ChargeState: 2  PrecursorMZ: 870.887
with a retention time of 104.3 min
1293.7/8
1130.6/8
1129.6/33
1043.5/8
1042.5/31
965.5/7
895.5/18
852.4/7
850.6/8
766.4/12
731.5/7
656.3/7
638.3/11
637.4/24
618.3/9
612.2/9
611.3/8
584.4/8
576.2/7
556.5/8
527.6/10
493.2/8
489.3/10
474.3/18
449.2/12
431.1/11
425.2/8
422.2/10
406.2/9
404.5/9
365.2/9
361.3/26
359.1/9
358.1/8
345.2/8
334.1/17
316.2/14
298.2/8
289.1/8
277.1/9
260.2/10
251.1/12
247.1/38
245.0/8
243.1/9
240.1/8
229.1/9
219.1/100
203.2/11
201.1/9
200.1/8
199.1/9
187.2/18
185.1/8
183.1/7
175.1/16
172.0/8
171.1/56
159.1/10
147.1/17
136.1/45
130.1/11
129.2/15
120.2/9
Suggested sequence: DMSDYSFEEYLTIK - very strong
Modifications: none
Formula: C78H113N15O28S
Observed mass: 1739.759 Da
Ion assignments: imm. F = 120.2; y(1)-H2O = 129.2; imm. Y = 136.1; y(1) = 147.1; a(2) = 219.1; b(2)-H2O = 229.1; b(2) = 247.1; y(2) = 260.2; b(3)-H2O = 316.2; b(3) = 334.1; y(3) = 361.3; b(4)-H2O = 431.1; b(4) = 449.2; y(4) = 474.3; y(9)-H2O++ = 556.5; b(5) = 612.2; y(5) = 637.4; y(5) isotope = 638.3; y(6) = 766.4; y(7) = 895.5; y(8) = 1042.5; y(8) isotope = 1043.5; y(9) = 1129.6; y(9) isotope = 1130.6

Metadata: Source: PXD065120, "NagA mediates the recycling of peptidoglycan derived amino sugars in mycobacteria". Taxon: Mycolicibacterium smegmatis. Sample details: material: whole cells; medium: Middlebrook 7H9; time: mid-exponential phase (OD600 0.8); genotype: nagA deletion mutant. Proteins were digested with trypsin. For these measurements the instrument was Orbitrap Fusion. MS2 resolution: low (0.5 m/z tolerance).